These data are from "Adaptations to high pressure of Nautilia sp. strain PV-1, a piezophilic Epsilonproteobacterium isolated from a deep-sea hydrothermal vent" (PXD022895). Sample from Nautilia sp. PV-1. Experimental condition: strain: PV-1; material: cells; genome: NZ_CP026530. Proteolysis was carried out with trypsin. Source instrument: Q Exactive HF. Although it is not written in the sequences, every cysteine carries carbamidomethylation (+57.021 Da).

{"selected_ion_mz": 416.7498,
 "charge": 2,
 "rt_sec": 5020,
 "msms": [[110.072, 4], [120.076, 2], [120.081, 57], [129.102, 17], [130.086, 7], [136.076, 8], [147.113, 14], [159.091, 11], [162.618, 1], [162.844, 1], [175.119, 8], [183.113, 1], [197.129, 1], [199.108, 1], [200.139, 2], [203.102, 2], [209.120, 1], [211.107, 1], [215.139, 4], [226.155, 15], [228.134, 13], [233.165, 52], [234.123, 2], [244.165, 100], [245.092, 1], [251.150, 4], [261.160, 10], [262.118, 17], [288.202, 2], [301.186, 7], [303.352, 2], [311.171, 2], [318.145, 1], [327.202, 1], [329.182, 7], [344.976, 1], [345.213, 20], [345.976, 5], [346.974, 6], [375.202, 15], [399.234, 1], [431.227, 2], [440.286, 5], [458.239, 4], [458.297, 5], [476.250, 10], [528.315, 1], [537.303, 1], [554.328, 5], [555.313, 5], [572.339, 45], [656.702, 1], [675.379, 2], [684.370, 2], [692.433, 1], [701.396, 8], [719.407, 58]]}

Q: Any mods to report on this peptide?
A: No reportable modification.

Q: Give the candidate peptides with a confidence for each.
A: IFNLTPK [0.99]

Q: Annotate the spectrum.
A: {"Imm-F": 120.081, "y1-H2O": 129.102, "y1-NH3": 130.086, "y1": 147.113, "int(LT-H2O)": 197.129, "int(TP)": 199.108, "int(NL-CO)": 200.139, "int(LT)": 215.139, "y2-H2O": 226.155, "int(NL)": 228.134, "a2": 233.165, "int(FN-CO)": 234.123, "y2": 244.165, "b2": 261.160, "int(FN)": 262.118, "int(NLT-H2O)": 311.171, "y3-H2O": 327.202, "int(NLT)": 329.182, "y3": 345.213, "b3": 375.202, "y4-H2O": 440.286, "y4": 458.297, "int(FNLT)": 476.250, "y5-H2O": 554.328, "y5-NH3": 555.313, "y5": 572.339, "y6-H2O": 701.396, "y6": 719.407}

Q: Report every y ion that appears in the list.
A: y1, y2, y3, y4, y5 and y6.